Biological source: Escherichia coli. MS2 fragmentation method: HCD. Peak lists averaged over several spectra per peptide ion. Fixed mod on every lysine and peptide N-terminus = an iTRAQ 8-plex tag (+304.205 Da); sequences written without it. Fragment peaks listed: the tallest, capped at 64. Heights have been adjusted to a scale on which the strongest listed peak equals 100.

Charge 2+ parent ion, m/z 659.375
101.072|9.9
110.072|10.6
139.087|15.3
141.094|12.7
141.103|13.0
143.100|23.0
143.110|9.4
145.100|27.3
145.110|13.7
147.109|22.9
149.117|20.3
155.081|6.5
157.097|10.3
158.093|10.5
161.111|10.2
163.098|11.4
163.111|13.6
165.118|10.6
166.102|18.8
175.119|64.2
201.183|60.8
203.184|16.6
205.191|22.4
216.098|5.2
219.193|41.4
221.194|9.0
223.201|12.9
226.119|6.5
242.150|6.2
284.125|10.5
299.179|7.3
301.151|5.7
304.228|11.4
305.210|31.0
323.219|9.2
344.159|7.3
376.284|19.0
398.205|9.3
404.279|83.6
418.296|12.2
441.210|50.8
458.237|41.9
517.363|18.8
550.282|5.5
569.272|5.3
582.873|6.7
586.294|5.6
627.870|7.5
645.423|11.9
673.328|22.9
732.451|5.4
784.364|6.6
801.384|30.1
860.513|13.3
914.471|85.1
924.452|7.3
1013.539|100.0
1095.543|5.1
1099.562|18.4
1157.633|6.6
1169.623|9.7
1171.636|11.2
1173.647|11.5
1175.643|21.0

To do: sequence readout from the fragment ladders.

The neutral mass calculated from the precursor m/z 659.375 and charge 2+ is 1316.735 Da.

Starting from water plus a proton (19.018), the y series reads from the C-terminus:
y1 175.119: +156.101 = R
y? 458.237: +283.118 = maybe P + W; order not shown
y? 586.294: +128.057 = Q
y? 673.328: +87.034 = S
y? 801.384: +128.056 = Q
y? 914.471: +113.087 = L/I
From the final y ion to the whole peptide (MH+): 403.27 = V with the terminal +304.21

From the N-terminus, the b series, with one proton (1.007) as its origin:
b1 404.279: +403.272 = V with the terminal +304.21
b2 517.363: +113.084 = L/I
b3 645.423: +128.060 = Q
b4 732.451: +87.028 = S
b5 860.513: +128.062 = Q

From these steps alone: VLQSQ(283.118 Da)R. L = Leu or Ile.

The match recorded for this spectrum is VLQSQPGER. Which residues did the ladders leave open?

PGE weighs 283.117, for the gap of 283.118.
Calculated mass 1316.736 Da; observed 1316.735 Da.

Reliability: near certain, 99%
Fragment assignments: imm Q at 101.072, y1-NH3 at 158.093, y1 at 175.119, internal PGE at 284.125, whole tag at 305.210, y3-NH3 at 344.159, a1 at 376.284, b1 at 404.279, y4-NH3 at 441.210, y4 at 458.237, b2 at 517.363, y5-NH3 at 569.272, y5 at 586.294, b3 at 645.423, y6 at 673.328, b4 at 732.451, y7-NH3 at 784.364, y7 at 801.384, b5 at 860.513, y8 at 914.471